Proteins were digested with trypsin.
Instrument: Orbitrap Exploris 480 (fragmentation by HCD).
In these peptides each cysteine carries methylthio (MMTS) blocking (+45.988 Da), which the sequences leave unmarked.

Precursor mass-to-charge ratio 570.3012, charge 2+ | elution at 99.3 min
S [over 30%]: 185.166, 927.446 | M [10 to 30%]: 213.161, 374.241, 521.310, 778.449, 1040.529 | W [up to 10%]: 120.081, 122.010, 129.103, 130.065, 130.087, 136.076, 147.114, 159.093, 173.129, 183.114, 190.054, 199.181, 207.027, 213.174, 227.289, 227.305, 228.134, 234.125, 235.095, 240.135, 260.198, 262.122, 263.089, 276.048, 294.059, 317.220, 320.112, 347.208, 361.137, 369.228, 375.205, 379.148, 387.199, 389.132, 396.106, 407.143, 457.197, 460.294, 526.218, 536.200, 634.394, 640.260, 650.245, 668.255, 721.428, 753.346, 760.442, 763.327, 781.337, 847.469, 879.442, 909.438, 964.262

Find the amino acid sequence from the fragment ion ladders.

With a charge of 2+, the precursor at m/z 570.3012 amounts to 1138.588 Da as a neutral molecule.

y ladder, starting at 19.018 for water plus a proton, read from the C-terminus:
y1 147.114: +128.096 = K
y2 260.198: +113.084 = L/I
y3 317.220: +57.022 = G
y4 374.241: +57.021 = G
y5 521.310: +147.069 = F
y6 634.394: +113.084 = L/I
y7 721.428: +87.034 = S
y8 778.449: +57.021 = G
y9 927.446: +148.997 = C(+45.99)
y10 1040.529: +113.083 = L/I
MH+ - last y ion: 99.07 = V

Match = VICGSLFGGLK, mass (calc.) = 1138.588 Da. The steps do not tell L from I, so the letters chosen there are not shown by the ladders.

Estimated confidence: firm
Fragment annotation: 147.114 y1, 260.198 y2, 317.220 y3, 374.241 y4, 521.310 y5, 634.394 y6, 721.428 y7, 778.449 y8, 927.446 y9, 1040.529 y10, 213.161 b2, 129.103 y1-H2O, 130.087 y1-NH3, 760.442 y8-H2O, 909.438 y9-H2O, 185.166 a2, 207.027 int CG, 228.134 int GGL, 235.095 int IC-CO, 262.122 int FGG, 263.089 int IC, 276.048 int CGS-H2O, 294.059 int CGS, 320.112 int ICG, 375.205 int LFGG, 407.143 int ICGS, 120.081 imm. F